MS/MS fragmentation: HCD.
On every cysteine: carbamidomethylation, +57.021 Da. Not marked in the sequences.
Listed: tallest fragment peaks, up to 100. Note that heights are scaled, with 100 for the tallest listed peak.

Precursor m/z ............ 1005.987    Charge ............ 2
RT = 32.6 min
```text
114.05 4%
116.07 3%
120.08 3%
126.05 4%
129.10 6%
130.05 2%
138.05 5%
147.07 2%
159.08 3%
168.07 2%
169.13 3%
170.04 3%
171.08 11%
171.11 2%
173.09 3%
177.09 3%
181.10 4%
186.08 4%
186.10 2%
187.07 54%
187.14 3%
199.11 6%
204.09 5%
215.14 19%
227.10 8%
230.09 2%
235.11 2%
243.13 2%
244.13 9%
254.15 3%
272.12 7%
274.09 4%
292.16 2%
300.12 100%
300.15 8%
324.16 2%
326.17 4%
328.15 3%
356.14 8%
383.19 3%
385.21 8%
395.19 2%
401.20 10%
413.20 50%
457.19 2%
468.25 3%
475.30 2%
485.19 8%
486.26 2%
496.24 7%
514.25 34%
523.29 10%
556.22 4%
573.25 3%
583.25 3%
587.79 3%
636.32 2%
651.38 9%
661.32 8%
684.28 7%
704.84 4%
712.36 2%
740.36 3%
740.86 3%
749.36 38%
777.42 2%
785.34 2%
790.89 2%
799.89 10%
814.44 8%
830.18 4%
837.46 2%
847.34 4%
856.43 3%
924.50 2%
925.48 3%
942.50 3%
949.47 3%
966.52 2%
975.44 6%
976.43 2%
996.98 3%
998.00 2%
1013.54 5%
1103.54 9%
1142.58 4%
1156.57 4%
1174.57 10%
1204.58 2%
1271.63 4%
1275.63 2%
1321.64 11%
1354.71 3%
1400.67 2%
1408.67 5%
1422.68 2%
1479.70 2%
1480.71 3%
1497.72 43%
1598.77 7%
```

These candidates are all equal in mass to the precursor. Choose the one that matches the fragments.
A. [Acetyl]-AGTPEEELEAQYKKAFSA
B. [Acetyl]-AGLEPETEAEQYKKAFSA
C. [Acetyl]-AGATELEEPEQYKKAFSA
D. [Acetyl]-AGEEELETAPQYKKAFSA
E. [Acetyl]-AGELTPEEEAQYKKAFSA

E, sequence [Acetyl]-AGELTPEEEAQYKKAFSA.

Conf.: almost certain
Labelled peaks:
b3 300.12
internal-GE 187.07
b4 413.20
y13 1497.72
y13++ 749.36
b5 514.25
internal-LT 215.14
b2 171.08
y5 523.29
internal-GELT 401.20
y14++ 799.89
y6 651.38
internal-PEE 356.14
y7 814.44
internal-PEEE 485.19
internal-GEL 300.15
a4 385.21
internal-PE 227.10
a3 272.12
internal-PEEEAQ 684.28
y14 1598.77
b5-H2O 496.24
internal-TP 199.11
y9 1013.54
internal-PEEEA 556.22
y10 1142.58
internal-TP-H2O 181.10
y11 1271.63
b1 114.05
y13-H2O isotope 1480.71
internal-LT-CO 187.14
imm F 120.08
y2-H2O 159.08
y2 177.09
y8-NH3 925.48
y17++ 949.47
prec-H2O++ 996.98
y8 942.50
internal-TPE 328.15
y15++ 856.43
y4 395.19
internal-FS 235.11
y11++ 636.32
y13-H2O 1479.70
internal-TP-CO 171.11
internal-YK 292.16
internal-TPEE 457.19
internal-KKAF 475.30
y12 1400.67
y3 324.16
internal-EL 243.13